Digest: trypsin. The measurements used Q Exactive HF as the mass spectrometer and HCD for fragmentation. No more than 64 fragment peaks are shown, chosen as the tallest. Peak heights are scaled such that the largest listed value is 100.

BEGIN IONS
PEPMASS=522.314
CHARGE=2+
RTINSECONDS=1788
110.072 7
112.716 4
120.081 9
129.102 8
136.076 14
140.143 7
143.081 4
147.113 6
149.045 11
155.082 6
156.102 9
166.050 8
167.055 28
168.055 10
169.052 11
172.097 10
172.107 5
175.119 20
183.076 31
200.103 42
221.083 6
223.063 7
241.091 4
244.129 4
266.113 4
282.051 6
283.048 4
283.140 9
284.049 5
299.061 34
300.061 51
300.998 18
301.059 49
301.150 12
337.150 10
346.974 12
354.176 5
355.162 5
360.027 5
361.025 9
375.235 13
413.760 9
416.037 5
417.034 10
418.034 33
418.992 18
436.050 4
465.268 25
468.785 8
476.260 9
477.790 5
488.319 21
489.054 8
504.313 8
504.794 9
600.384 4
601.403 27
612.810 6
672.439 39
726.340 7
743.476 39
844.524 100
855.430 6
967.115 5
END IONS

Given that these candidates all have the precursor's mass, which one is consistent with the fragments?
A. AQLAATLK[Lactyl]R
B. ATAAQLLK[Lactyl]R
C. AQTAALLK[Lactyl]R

Which one? C, AQTAALLK[Lactyl]R.

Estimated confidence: fairly high
Assigned peaks: {"143.081": "internal-AA", "172.107": "a2", "175.119": "y1", "183.076": "b2-NH3", "200.103": "b2", "244.129": "internal-TAA", "283.140": "b3-H2O", "301.150": "b3", "354.176": "b4-H2O", "355.162": "b4-NH3", "375.235": "y2", "413.760": "y7-H2O^2+", "477.790": "y8-H2O^2+", "488.319": "y3", "601.403": "y4", "672.439": "y5", "743.476": "y6", "844.524": "y7"}